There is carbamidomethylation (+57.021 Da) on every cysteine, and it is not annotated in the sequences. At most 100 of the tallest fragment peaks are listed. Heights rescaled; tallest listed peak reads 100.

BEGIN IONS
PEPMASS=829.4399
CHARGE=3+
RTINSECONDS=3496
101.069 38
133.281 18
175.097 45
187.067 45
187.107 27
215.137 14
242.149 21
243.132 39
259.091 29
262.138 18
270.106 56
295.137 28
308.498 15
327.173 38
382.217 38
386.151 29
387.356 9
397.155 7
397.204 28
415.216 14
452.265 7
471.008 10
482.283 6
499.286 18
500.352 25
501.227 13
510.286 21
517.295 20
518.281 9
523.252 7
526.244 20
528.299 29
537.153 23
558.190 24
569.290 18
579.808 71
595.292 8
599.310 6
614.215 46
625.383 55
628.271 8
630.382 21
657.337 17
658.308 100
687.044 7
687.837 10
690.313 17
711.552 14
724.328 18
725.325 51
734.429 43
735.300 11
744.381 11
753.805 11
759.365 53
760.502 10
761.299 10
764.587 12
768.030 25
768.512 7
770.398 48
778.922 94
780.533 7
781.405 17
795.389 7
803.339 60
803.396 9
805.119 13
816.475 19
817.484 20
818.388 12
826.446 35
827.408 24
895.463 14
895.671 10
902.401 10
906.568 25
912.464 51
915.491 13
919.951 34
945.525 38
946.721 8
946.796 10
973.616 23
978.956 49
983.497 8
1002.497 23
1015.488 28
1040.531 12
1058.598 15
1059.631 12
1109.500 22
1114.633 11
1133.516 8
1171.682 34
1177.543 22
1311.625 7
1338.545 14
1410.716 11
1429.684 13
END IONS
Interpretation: EITAIESSVPCQLLESVLQELK - secure
Modifications: only the fixed ones; Calculated mass: 2485.2986 Da; Precursor mass error: -0.3 ppm; Matched intensity: 25%; Backbone bonds with an ion: 12 of 21; Source protein: Nuclear pore complex protein Nup155 (NUP155, O75694); Residues: 694-715; Species: Homo sapiens
Annotated peaks: {"101.069": "immonium Q", "215.137": "a2", "243.132": "b2", "397.204": "b4-H2O", "415.216": "b4", "499.286": "y4-H2O", "510.286": "b5-H2O", "517.295": "y4", "528.299": "b5", "630.382": "y5", "657.337": "b6", "744.381": "b7", "770.398": "y13-NH3(2+)", "778.922": "y13(2+)", "816.475": "y7", "912.464": "b9-H2O", "915.491": "y16(2+)", "945.525": "y8", "1058.598": "y9", "1171.682": "y10"}

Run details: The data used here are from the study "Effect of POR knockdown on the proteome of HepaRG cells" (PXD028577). Organism of origin: Homo sapiens. Sample conditions: strain: HepaRG; material: differentiated HepaRG cells. Digestion enzyme: trypsin. Spectrometer: 6550 iFunnel Q-TOF LC/MS.